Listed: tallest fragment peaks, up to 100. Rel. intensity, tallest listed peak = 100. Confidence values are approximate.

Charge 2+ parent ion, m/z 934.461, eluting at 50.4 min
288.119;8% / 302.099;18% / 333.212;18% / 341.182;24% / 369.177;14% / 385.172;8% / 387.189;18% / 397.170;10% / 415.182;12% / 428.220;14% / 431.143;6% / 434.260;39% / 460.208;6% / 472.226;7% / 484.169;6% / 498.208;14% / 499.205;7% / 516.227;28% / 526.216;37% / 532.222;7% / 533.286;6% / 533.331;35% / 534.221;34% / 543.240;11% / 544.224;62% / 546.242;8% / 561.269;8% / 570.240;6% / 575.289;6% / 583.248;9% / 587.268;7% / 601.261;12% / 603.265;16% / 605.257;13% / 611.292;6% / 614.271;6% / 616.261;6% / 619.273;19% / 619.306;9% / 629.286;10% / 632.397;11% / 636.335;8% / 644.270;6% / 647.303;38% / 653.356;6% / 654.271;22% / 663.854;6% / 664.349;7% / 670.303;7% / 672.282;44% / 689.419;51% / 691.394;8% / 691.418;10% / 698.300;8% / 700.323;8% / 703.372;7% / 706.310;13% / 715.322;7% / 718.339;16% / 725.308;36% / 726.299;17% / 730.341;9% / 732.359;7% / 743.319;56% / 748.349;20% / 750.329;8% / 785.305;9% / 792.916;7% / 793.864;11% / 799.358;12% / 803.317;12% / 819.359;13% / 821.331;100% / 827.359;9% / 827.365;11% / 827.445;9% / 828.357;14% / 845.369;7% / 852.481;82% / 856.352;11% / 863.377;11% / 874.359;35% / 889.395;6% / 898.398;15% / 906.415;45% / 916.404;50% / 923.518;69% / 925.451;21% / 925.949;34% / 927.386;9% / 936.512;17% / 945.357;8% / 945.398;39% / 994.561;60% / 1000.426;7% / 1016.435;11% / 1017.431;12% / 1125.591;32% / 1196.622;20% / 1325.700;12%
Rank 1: EGDLEQAMAAYGVVTSVK
Certainty: almost certain, 99%
Also possible: none found
Formula: C80H130N20O29S | Cleavages seen: 13 of 17 | Neutral mass: 1866.907 Da | Stretches of unproven order: E1-D3, S16-K18
Assignments: [(333.212, "y3"), (434.260, "y4"), (533.331, "y5"), (632.397, "y6"), (689.419, "y7"), (852.481, "y8"), (923.518, "y9"), (994.561, "y10"), (1125.591, "y11"), (1196.622, "y12"), (302.099, "b3"), (415.182, "b4"), (544.224, "b5"), (672.282, "b6"), (743.319, "b7"), (874.359, "b8"), (945.398, "b9"), (1016.435, "b10"), (397.170, "b4-H2O"), (526.216, "b5-H2O"), (654.271, "b6-H2O"), (725.308, "b7-H2O"), (726.299, "b7-NH3"), (856.352, "b8-H2O"), (927.386, "b9-H2O"), (387.189, "a4"), (516.227, "a5"), (715.322, "a7"), (925.451, "p-H2O²⁺"), (925.949, "p-NH3²⁺"), (1017.431, "b10 iso1")]

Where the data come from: Source species: Phocaeicola dorei CL02T00C15. Conditions of this sample: strain: CL02T00C15; medium: SAB+ broth. The proteins underwent trypsin digestion. MS/MS acquired on timsTOF Pro.